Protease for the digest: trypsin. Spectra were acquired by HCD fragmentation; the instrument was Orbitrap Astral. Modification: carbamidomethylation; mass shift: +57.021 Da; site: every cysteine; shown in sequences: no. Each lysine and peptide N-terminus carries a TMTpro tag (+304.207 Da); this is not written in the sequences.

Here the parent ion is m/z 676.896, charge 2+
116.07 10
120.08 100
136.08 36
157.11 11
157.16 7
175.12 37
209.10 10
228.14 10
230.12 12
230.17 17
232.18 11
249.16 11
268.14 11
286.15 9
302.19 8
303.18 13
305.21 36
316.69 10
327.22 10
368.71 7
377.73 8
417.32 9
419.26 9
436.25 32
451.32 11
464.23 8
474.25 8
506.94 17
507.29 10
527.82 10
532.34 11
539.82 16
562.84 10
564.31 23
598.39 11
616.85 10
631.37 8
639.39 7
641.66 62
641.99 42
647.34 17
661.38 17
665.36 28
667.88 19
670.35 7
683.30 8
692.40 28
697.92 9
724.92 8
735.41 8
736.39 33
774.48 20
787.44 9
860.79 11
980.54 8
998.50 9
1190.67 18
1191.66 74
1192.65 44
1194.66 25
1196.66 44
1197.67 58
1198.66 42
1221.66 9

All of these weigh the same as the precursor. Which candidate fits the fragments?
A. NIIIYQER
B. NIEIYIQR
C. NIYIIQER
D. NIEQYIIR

Answer: B
Matches among the b and y ions: 3 for A, 7 for B, 3 for C and 5 for D.

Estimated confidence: 0.99
What each peak is: 175.12 (y1+); 303.18 (y2+); 692.40 (y5+); 419.26 (b1+); 532.34 (b2+); 661.38 (b3+); 774.48 (b4+); 157.11 (y1-H2O+); 286.15 (y2-NH3+); 667.88 (prec-H2O++); 136.08 (imm Y); 305.21 (intact tag)